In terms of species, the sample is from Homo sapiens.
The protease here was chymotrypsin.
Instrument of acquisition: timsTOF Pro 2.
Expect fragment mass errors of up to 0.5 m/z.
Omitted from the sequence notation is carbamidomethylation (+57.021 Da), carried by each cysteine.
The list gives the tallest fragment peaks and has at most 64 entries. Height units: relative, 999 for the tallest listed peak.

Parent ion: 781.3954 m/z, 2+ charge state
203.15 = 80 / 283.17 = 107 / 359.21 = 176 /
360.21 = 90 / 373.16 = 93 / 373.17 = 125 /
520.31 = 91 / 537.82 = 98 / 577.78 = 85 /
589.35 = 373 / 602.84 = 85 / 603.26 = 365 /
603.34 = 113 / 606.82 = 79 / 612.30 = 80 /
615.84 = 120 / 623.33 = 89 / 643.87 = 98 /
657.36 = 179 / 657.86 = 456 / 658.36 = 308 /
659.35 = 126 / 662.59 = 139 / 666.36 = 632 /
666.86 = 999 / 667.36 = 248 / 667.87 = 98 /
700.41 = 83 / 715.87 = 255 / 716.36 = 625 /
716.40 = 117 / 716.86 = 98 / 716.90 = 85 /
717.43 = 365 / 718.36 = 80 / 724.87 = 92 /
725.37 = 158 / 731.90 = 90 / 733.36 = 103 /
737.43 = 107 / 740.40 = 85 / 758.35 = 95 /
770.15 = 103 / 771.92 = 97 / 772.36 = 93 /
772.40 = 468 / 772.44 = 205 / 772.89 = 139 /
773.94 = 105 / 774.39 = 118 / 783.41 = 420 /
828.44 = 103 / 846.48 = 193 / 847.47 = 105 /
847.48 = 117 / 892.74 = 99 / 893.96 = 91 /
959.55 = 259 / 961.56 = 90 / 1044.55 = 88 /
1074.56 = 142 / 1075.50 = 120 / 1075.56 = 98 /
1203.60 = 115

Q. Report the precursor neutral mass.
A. First m/z − 1.00728, then × 2: 1560.776 Da.

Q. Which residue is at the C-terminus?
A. It is leucine or isoleucine (L/I).

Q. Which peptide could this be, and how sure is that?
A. MVQEDLEKTRAEL
Reliability: secure

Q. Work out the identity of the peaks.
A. a2+ (203.15); b3+ (359.21); y9++ or b9++ (537.82); y5+ (589.35); b5+ (603.26); b10-H2O++ (606.82); y11++ (666.36); y6-NH3+ (700.41); y12++ or b12++ (715.87); b6+ (716.36); y6+ (717.43); y6+ M+1 (718.36); prec-H2O++ (772.40); y7-H2O+ or b7-NH3+ (828.44); y7+ (846.48); y7+ M+1 (847.47); y8+ (959.55); y9+ or b9+ (1074.56); y10+ (1203.60)

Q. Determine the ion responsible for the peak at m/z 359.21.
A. At m/z 359.21: b3+, corresponding to the first 3 residues (MVQ), charge 1+.

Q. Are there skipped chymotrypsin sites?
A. 1 left uncut: after L6.